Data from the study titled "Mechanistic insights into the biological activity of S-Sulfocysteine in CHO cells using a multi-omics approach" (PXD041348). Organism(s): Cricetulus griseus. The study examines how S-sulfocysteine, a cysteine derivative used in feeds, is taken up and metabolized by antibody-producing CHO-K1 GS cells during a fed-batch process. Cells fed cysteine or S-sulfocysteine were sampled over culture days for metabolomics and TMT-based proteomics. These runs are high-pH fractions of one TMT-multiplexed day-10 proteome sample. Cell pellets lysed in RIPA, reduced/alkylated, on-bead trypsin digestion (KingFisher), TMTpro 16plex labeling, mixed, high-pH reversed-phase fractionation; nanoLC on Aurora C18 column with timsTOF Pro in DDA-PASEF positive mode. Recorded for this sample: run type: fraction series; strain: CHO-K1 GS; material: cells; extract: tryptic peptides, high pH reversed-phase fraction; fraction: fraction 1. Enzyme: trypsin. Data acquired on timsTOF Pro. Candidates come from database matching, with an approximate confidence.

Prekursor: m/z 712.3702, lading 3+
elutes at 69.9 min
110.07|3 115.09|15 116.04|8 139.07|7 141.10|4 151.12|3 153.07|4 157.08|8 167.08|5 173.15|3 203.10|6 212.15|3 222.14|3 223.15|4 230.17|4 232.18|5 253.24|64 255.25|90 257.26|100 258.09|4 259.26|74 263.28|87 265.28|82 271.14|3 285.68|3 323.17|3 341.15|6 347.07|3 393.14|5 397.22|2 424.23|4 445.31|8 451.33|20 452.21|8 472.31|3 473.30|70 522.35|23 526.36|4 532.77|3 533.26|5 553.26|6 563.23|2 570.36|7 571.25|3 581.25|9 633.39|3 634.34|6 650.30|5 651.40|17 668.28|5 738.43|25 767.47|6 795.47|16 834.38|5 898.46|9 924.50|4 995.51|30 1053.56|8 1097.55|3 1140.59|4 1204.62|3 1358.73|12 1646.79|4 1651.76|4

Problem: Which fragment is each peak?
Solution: y2 +AK(tmtpro) = 522.35, y3 +E = 651.40, y4 +S = 738.43, y5 +C(cam) = 898.46, y6 +P = 995.51, b2 +(tmtpro)-PA = 473.30, b3 +P = 570.36, b5 +PQ = 795.47, b6 +E = 924.50, b7 +E = 1053.56, b8 +S = 1140.59, y3-H2O = 633.39, y7-H2O(2+) = 532.77, y7-NH3(2+) = 533.26, a2 = 445.31, a5 = 767.47, int PPQ = 323.17, int PPQEE = 581.25

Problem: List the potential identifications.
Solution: (tmtpro)-PAPPQEESPC(cam)SEAK(tmtpro), probability 0.99

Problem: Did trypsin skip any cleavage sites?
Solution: There are none.

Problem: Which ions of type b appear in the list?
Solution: b2, b3, b5, b6, b7 and b8.

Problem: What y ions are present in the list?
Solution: y2, y3, y4, y5 and y6.